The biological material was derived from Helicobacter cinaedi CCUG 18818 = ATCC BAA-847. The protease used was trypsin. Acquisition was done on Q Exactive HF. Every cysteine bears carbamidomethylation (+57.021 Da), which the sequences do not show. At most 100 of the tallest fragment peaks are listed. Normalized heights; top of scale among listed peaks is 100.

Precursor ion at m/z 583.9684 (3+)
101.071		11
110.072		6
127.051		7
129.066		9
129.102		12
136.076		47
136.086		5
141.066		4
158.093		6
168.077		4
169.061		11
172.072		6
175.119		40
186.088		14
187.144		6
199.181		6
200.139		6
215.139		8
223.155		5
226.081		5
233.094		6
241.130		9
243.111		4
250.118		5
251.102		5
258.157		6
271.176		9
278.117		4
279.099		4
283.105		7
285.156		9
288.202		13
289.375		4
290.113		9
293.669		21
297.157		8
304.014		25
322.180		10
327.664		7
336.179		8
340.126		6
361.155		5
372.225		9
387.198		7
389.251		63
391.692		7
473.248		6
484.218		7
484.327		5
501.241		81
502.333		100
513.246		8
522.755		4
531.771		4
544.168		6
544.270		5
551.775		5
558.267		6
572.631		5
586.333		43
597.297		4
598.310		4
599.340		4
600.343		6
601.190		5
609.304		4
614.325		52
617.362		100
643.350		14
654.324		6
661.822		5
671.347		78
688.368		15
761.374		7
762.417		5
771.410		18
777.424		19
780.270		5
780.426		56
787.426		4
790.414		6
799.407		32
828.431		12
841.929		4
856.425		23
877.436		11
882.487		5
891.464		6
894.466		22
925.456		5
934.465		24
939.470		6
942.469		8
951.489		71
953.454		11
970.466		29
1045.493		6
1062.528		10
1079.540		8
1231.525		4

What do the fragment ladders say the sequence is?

Converting the precursor at m/z 583.9684 (3+) to neutral mass gives 1748.883 Da.

y ions read from the C-terminal end; the starting point is water plus a proton (19.018):
y1 175.119: +156.101 = R
y2 288.202: +113.083 = L/I
y3 389.251: +101.049 = T
y4 502.333: +113.082 = L/I
y5 617.362: +115.029 = D
y6 780.426: +163.064 = Y
y7 894.466: +114.040 = N
y8 951.489: +57.023 = G
y9 1079.540: +128.051 = Q
Subtracting the last y ion from MH+: 670.35 = a gap, left open

b series read N-terminus first; origin at a proton (1.007):
b2 258.157: +257.150 = a gap consistent with E + K, or R + T
b3 387.198: +129.041 = E
b4 501.241: +114.043 = N
b5 614.325: +113.084 = L/I
b6 671.347: +57.022 = G
b7 799.407: +128.060 = Q
b8 856.425: +57.018 = G
b9 970.466: +114.041 = N

These singly charged ions give only part of the sequence: [257.150 Da]ENLGQGNYDLTLR. Each L may be isoleucine.

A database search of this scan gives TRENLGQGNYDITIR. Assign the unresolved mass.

257.150 Da is TR, whose residues add up to 257.149.
Whole peptide: calculated 1748.881 Da, measured 1748.883.

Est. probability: 99%
Annotation:
| m/z | ion |
|---|---|
| 175.12 | y1 |
| 288.20 | y2 |
| 389.25 | y3 |
| 502.33 | y4 |
| 617.36 | y5 |
| 780.43 | y6 |
| 894.47 | y7 |
| 951.49 | y8 |
| 1079.54 | y9 |
| 258.16 | b2 |
| 387.20 | b3 |
| 501.24 | b4 |
| 614.33 | b5 |
| 671.35 | b6 |
| 336.18 | b6^2+ |
| 799.41 | b7 |
| 856.43 | b8 |
| 970.47 | b9 |
| 158.09 | y1-NH3 |
| 271.18 | y2-NH3 |
| 372.23 | y3-NH3 |
| 484.33 | y4-H2O |
| 762.42 | y6-H2O |
| 877.44 | y7-NH3 |
| 934.47 | y8-NH3 |
| 1062.53 | y9-NH3 |
| 241.13 | b2-NH3 |
| 484.22 | b4-NH3 |
| 597.30 | b5-NH3 |
| 654.32 | b6-NH3 |
| 327.66 | b6-NH3^2+ |
| 391.69 | b7-NH3^2+ |
| 558.27 | b10-H2O^2+ |
| 1231.53 | b11-NH3 |
| 473.25 | a4 |
| 586.33 | a5 |
| 643.35 | a6 |
| 771.41 | a7 |
| 828.43 | a8 |
| 942.47 | a9 |
| 172.07 | GN internal |
| 186.09 | GQ internal |
| 187.14 | IT-CO internal |
| 215.14 | IT internal |
| 251.10 | YD-CO internal |
| 279.10 | YD internal |
| 285.16 | NLG internal |
| 101.07 | immonium Q |
| 136.08 | immonium Y |